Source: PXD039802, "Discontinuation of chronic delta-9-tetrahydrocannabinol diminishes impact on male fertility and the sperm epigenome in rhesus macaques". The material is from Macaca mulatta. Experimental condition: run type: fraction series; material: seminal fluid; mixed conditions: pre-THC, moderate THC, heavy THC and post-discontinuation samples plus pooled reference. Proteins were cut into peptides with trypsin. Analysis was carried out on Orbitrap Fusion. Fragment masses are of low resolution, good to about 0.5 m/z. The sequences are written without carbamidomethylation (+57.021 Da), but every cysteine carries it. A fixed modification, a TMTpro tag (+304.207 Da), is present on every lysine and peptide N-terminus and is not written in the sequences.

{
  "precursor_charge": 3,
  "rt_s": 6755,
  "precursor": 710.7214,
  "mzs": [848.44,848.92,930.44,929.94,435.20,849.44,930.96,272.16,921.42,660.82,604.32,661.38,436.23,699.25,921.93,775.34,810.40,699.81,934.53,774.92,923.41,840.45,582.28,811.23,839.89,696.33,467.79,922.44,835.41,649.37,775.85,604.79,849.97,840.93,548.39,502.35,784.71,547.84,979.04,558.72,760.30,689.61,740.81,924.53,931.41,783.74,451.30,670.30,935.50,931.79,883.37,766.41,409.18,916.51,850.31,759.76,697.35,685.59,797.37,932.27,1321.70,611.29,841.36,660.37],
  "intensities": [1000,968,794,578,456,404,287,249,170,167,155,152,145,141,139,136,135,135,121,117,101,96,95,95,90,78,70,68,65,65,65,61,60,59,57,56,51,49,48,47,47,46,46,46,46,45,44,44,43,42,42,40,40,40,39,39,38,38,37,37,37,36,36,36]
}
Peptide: SGTVSVVCLLNNFYPR, probability 0.90
Mods: only the fixed ones
Error: +7.5 ppm
Explained intensity: 48%
Bond coverage: 10 of 15
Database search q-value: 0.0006
Measured neutral mass: 2129.142 Da
Specificity: one end was not made by the enzyme
Peak assignments:
* 848.44 = b13²⁺
* 930.44 = b14²⁺
* 435.20 = y3
* 272.16 = y2
* 921.42 = b14-H2O²⁺ or b14-NH3²⁺
* 660.82 = b10²⁺
* 604.32 = b9²⁺
* 436.23 = y3 M+1
* 775.34 = b12²⁺
* 810.40 = y6
* 934.53 = b7
* 923.41 = y7
* 582.28 = y4
* 839.89 = b13-H2O²⁺ or b13-NH3²⁺
* 696.33 = y5
* 835.41 = b6
* 649.37 = b4
* 547.84 = b8²⁺
* 924.53 = y7 M+1
* 935.50 = b7 M+1
* 916.51 = b7-H2O
* 697.35 = y5 M+1